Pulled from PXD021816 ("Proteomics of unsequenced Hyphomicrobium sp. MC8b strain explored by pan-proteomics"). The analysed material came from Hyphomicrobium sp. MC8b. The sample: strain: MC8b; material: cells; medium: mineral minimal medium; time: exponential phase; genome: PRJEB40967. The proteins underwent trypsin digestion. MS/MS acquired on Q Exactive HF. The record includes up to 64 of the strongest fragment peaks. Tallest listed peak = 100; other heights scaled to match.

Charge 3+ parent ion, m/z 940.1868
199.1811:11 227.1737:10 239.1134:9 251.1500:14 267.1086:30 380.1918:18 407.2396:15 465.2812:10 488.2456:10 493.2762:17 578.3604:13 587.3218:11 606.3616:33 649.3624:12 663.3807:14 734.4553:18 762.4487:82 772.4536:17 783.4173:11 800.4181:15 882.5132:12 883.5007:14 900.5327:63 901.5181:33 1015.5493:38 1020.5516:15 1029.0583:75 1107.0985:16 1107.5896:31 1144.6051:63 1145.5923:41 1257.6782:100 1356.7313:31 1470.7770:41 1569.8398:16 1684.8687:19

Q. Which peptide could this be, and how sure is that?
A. ILEHLGVPFKDVNVLEDQGIREGIK
Est. probability: 99%

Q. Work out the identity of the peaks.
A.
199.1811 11 a2
227.1737 10 b2
239.1134 9 internal EH-CO
251.1500 14 internal HL
267.1086 30 internal EH
380.1918 18 internal LEH
407.2396 15 internal HLGV
465.2812 10 a4
488.2456 10 internal PFKD
493.2762 17 b4
578.3604 13 a5
587.3218 11 n/a
606.3616 33 b5
649.3624 12 n/a
663.3807 14 b6
734.4553 18 a7
762.4487 82 b7
772.4536 17 y7
783.4173 11 n/a
800.4181 15 n/a
882.5132 12 y8-H2O
883.5007 14 y8-NH3
900.5327 63 y8
901.5181 33 n/a
1015.5493 38 y9
1020.5516 15 y18-NH3^2
1029.0583 75 y18^2
1107.0985 16 y20^2
1107.5896 31 n/a
1144.6051 63 y10
1145.5923 41 n/a
1257.6782 100 y11
1356.7313 31 y12
1470.7770 41 y13
1569.8398 16 y14
1684.8687 19 y15

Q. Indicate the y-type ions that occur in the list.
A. y7, y8, y9, y10, y11, y12, y13, y14, y15, y18 and y20.

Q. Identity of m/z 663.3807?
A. m/z 663.3807 is assigned as b6, that is, the first 6 residues (ILEHLG), charge 1+.

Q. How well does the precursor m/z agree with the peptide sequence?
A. Calculation gives m/z 940.1869, hence an error of -0.1 ppm.

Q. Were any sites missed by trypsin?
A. 2: after K10 and R21.